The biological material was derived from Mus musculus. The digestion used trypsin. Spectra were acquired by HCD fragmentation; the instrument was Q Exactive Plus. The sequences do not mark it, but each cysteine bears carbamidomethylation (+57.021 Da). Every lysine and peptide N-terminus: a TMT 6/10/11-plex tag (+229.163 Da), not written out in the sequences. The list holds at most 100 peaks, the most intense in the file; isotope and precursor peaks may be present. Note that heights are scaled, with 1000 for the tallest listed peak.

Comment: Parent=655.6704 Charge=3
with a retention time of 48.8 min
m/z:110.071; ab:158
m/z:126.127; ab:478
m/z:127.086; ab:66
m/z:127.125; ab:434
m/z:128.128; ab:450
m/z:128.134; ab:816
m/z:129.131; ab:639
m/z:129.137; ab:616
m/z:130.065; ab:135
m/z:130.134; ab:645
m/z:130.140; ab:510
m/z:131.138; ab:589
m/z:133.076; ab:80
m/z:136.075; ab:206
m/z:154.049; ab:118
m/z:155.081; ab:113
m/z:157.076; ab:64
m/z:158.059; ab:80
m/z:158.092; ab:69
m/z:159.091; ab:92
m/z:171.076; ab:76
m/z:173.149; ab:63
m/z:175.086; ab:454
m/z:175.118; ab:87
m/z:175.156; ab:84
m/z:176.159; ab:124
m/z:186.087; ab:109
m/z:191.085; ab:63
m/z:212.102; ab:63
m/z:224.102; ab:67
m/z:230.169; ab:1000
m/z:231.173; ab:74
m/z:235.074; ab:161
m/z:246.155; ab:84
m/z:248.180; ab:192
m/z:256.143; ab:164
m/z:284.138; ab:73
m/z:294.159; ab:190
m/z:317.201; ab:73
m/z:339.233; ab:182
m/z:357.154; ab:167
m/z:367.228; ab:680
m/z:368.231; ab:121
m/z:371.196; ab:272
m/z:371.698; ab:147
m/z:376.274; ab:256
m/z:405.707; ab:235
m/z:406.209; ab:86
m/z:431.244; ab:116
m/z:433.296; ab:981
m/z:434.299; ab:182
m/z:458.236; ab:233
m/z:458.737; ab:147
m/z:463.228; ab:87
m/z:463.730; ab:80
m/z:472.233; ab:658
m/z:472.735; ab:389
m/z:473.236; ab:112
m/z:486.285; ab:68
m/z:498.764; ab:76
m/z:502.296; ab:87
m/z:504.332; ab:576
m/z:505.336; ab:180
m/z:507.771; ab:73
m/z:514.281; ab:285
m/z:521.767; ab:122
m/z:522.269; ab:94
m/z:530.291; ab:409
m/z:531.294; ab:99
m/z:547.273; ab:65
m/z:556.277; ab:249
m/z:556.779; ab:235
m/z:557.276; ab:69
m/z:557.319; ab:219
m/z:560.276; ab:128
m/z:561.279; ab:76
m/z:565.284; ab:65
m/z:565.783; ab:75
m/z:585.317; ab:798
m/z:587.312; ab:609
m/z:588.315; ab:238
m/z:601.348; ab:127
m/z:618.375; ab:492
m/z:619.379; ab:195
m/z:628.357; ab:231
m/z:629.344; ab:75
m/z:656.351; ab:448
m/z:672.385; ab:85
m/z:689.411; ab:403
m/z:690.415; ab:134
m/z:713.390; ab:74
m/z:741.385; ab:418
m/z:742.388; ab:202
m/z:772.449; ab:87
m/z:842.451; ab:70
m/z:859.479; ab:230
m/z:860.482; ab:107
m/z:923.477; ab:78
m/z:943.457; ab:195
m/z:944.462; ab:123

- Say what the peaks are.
  y1 +K 376.27; y2 +G 433.30; y3 +A 504.33; y4 +N 618.38; y5 +A 689.41; y7 +SM[Oxidation] 923.48; b1 +H 367.23; b2 +Y 530.29; b3 +G 587.31; b3^2+ 294.16; b5 +PG 741.39; b5^2+ 371.20; b6 +W[Oxidation] 943.46; b6^2+ 472.23; b7^2+ +V 521.77; b8^2+ +S 565.28; y4-NH3 601.35; y5-NH3 672.39; y6-CH4SO 772.45; y7-CH4SO 859.48; b6-H2O^2+ 463.23; b8-H2O^2+ 556.28; a1 339.23; a2 502.30; a5 713.39; int(GP-CO) 127.09; int(GP) 155.08; int(AN-CO) 158.09; int(AN) 186.09; int(GPG) 212.10; int(SM[Oxidation]) 235.07; int(PGW[Oxidation]) 357.15; H immonium 110.07; Y immonium 136.08; W immonium 159.09; tag ion 230.17; tag reporter 126.13; tag reporter 127.13; tag reporter 128.13; tag reporter 128.13; tag reporter 129.13; tag reporter 129.14; tag reporter 130.13; tag reporter 130.14; tag reporter 131.14; tag ion isotope 231.17; b1 isotope 368.23; b5^2+ isotope 371.70; y2 isotope 434.30; b6-H2O^2+ isotope 463.73; b6^2+ isotope 472.74; b6^2+ 2nd isotope 473.24; y3 isotope 505.34; b7^2+ isotope 522.27; b2 isotope 531.29; b8-H2O^2+ isotope 556.78; b8-H2O^2+ 2nd isotope 557.28; b8^2+ isotope 565.78; b3 isotope 588.32; y4 isotope 619.38; y5 isotope 690.42; b5 isotope 742.39; y7-CH4SO isotope 860.48; b6 isotope 944.46

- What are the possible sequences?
  HYGPGW[Oxidation]VSM[Oxidation]ANAGK
Estimated confidence: 0.90

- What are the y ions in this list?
  y1, y2, y3, y4, y5 and y7.

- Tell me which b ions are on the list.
  b1, b2, b3, b5, b6, b7 and b8.